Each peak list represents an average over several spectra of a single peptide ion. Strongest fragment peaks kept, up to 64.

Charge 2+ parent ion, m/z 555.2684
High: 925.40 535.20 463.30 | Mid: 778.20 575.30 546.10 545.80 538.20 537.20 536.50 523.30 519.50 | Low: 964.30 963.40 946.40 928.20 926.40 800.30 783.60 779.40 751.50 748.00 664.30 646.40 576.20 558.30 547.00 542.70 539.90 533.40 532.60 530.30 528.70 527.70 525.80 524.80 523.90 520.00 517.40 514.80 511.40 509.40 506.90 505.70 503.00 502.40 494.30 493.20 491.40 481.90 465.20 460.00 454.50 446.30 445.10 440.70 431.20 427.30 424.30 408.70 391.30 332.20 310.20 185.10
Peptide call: AIM[Oxidation]NEPQYK 99%
Calculated mass: 1108.5223 Da | Taxon: Schizosaccharomyces pombe | Stretches of unproven order: A1-I2, P6-Q7
Fragment assignments:
y2	310.20
y4	535.20
y5	664.30
y6	778.20
y7	925.40
y7^2	463.30
b2	185.10
b3	332.20
b5	575.30
b7	800.30
b8	963.40
y5-H2O	646.40
b5-NH3	558.30
b8-NH3	946.40
parent-H2O^2	546.10
b5 isotope	576.20
y7 isotope	926.40
b8 isotope	964.30

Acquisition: Organism of origin: Schizosaccharomyces pombe. These are CID spectra. MS2 resolution: low (0.5 m/z tolerance).